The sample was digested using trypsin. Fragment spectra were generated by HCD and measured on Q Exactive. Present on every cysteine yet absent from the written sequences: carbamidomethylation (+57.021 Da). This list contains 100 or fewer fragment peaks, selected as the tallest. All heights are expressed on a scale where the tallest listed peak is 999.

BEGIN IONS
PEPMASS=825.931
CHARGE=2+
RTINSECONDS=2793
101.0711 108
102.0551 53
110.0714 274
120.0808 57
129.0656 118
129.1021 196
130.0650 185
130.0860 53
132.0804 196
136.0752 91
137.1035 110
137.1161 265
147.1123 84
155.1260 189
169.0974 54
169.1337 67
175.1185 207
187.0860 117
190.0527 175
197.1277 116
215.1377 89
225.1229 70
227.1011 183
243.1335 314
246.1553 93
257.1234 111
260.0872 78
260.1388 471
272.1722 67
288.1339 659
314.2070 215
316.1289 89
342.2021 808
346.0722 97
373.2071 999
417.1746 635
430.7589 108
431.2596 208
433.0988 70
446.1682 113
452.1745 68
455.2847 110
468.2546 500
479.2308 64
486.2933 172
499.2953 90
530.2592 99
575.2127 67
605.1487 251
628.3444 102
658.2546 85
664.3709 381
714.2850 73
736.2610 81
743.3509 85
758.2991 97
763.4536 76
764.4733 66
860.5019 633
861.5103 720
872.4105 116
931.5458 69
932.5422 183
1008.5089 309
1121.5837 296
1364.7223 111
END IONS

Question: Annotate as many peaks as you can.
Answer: 102.0551 -> imm E | 137.1161 -> y1-H2O+ | 155.1260 -> y1+ | 260.1388 -> a2+ | 288.1339 -> b2+ | 417.1746 -> b3+ | 499.2953 -> y5+ | 530.2592 -> b4+ | 628.3444 -> y6+ | 872.4105 -> y8+ | 1008.5089 -> y9+ | 1121.5837 -> y10+

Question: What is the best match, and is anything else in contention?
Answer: TWEILK(+8.01)EDESGSLK(+8.01) [0.99]

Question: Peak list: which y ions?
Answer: y1, y5, y6, y8, y9 and y10.

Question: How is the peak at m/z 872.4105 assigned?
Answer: m/z 872.4105, ion y8+, the last 8 residues (EDESGSLK), charge 1+.

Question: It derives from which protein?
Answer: General transcription factor IIH subunit 2-like protein (GTF2H2C, Q6P1K8), residues 18 to 31 (shared; other genes: 1).